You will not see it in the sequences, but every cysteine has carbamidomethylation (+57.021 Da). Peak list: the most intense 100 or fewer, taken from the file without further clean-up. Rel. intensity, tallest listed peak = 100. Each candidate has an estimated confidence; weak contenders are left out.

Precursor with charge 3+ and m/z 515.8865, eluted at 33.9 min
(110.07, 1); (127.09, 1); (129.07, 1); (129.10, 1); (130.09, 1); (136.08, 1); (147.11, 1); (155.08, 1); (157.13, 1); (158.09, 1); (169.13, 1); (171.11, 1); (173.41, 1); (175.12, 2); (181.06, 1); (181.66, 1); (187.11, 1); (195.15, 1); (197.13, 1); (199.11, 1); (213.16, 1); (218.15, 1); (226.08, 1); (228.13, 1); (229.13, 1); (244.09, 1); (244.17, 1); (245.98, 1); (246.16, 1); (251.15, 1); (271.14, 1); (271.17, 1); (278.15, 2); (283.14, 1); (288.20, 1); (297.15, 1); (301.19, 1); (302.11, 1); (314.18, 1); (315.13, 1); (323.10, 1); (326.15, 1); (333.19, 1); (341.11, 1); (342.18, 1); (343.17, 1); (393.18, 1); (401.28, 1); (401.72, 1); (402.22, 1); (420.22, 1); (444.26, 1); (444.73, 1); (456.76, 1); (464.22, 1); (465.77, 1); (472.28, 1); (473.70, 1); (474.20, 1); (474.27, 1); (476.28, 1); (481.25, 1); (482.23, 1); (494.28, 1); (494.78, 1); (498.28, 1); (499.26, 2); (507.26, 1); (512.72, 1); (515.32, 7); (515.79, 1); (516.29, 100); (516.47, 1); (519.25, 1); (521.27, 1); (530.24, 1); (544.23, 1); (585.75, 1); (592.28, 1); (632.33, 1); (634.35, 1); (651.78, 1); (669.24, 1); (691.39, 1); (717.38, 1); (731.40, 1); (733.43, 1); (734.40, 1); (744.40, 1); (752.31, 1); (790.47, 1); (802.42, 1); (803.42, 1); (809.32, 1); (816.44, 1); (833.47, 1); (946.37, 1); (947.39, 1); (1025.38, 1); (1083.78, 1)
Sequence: ENDQLHGCGAADMK
ID confidence: 0.99
Modifications: only the fixed ones
Molecular formula: C60H96N20O24S2
Calculated mass: 1544.6348 Da
Precursor mass error: +1.9 ppm
Explained intensity: 7%
Cleavages seen: 10 of 13
Observed mass: 1544.638 Da
Assignments:
m/z 110.07: immonium H
m/z 129.10: y1-H2O
m/z 130.09: y1-NH3
m/z 147.11: y1
m/z 226.08: b2-H2O
m/z 244.09: b2
m/z 278.15: y2
m/z 341.11: b3-H2O
m/z 393.18: y3
m/z 464.22: y4
m/z 473.70: y9^2
m/z 474.20: y9^2 M+1
m/z 530.24: y10^2
m/z 585.75: y11-NH3^2
m/z 592.28: y6
m/z 651.78: y12^2
m/z 752.31: y7
m/z 809.32: y8
m/z 946.37: y9

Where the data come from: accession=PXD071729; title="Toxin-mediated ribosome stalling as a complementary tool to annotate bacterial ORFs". The sample analysed here came from Mycobacterium tuberculosis H37Rv. Protein digestion was performed with trypsin. Mass spectrometer used: Orbitrap Eclipse.